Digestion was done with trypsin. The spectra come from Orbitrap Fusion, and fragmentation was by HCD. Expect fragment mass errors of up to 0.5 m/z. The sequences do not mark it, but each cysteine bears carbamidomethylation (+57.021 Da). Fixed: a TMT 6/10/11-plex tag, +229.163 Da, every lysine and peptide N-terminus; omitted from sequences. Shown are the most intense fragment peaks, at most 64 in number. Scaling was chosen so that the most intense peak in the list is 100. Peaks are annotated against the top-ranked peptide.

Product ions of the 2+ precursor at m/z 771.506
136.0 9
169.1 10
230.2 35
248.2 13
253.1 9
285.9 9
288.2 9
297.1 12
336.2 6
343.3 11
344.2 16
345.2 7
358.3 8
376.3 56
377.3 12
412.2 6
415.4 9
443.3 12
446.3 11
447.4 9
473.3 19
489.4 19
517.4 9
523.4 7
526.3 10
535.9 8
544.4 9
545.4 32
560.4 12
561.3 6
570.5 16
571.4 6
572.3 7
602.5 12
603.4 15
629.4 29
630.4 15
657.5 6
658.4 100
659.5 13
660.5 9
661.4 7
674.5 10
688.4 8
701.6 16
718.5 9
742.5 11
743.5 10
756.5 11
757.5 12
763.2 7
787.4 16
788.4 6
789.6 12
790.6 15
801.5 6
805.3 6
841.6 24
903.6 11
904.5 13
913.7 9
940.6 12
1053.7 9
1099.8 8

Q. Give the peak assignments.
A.
376.3	y1+
489.4	y2+
602.5	y3+
701.6	y4+
913.7	y6+
1099.8	y8+
344.2	b1+
443.3	b2+
629.4	b4+
742.5	b5+
841.6	b6+
940.6	b7+
1053.7	b8+
358.3	y1-H2O+
415.4	a2+
377.3	y1+ isotope
630.4	b4+ isotope

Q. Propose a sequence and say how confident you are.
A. NVADLVVILK - 0.99

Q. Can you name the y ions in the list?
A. y1, y2, y3, y4, y6 and y8.

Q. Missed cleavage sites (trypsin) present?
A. No missed cleavages.